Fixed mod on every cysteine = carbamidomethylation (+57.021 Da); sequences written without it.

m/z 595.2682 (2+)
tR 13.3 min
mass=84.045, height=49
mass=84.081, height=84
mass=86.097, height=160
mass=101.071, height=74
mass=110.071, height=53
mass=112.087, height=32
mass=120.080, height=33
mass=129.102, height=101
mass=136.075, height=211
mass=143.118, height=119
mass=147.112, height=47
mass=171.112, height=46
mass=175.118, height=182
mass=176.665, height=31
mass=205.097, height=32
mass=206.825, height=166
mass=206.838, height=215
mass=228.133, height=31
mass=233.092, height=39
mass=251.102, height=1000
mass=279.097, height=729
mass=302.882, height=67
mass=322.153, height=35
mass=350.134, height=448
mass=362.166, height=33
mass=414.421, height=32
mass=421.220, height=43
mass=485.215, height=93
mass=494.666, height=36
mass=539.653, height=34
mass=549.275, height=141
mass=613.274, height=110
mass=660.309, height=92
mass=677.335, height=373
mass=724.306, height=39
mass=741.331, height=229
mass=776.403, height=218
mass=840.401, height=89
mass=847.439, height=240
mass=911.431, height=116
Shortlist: {"DYAVQQYM[Oxidation]R": "confident, 99%"}
PTMs: oxidation on M8; Share of listed intensity explained: 79%; Bond coverage: 7 of 8; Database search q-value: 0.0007; Organism: Mus musculus
Peak assignments: 84.045 imm(Q-17) | 101.071 imm(Q) | 112.087 imm(R-17) | 136.075 imm(Y) | 143.118 int. AV-28 | 171.112 int. AV | 175.118 y1 | 228.133 int. VQ | 251.102 a2 | 279.097 b2 | 322.153 y2 | 350.134 b3 | 421.220 y3-64 | 485.215 y3 | 549.275 y4-64 | 613.274 y4 | 677.335 y5-64 | 724.306 y5-17 | 741.331 y5 | 776.403 y6-64 | 840.401 y6 | 847.439 y7-64 | 911.431 y7

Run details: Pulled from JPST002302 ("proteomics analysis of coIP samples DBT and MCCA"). The sample under study is from Mus musculus. Sample conditions: genotype: wild type; treatment: IgG control pull-down. Cleaved with trypsin. Instrument: Q Exactive; fragmentation: HCD.